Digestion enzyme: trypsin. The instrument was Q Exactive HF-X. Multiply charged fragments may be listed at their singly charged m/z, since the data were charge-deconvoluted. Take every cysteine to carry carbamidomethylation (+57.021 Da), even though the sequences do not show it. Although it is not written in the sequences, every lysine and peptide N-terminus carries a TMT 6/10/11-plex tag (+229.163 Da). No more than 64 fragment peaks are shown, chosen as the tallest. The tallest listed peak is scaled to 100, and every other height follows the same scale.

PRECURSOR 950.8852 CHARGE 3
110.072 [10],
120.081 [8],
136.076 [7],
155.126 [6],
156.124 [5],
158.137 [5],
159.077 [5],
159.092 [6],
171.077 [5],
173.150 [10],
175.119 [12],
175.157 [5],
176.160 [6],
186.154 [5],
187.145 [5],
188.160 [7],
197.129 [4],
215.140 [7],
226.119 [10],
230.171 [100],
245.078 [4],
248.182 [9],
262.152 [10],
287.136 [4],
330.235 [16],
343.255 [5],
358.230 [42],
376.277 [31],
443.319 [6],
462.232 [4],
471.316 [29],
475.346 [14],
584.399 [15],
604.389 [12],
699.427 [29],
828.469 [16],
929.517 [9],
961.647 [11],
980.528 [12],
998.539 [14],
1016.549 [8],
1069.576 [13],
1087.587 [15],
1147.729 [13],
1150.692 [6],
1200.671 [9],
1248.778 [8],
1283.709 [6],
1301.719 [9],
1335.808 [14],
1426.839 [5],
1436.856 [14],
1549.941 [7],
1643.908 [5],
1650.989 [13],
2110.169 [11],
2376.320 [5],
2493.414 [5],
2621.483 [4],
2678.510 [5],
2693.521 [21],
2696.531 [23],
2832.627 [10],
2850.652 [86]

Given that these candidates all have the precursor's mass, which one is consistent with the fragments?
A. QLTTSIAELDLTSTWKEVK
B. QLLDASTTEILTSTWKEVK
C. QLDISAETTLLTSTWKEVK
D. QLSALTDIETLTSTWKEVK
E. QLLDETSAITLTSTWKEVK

Answer: E

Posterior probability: 0.99
Annotation: 376.277: y1, 475.346: y2, 604.389: y3, 961.647: y4, 1147.729: y5, 1248.778: y6, 1335.808: y7, 1436.856: y8, 1549.941: y9, 1650.989: y10, 2493.414: y18, 358.230: b1, 471.316: b2, 584.399: b3, 699.427: b4, 828.469: b5, 929.517: b6, 1016.549: b7, 1087.587: b8, 1200.671: b9, 1301.719: b10, 2376.320: b17, 998.539: b7-H2O, 1069.576: b8-H2O, 1283.709: b10-H2O, 330.235: a1, 443.319: a2, 2850.652: parent, 159.077: internal SA, 187.145: internal IT-CO, 197.129: internal IT-H2O, 215.140: internal IT, 245.078: internal DE, 159.092: Imm-W, 230.171: whole tag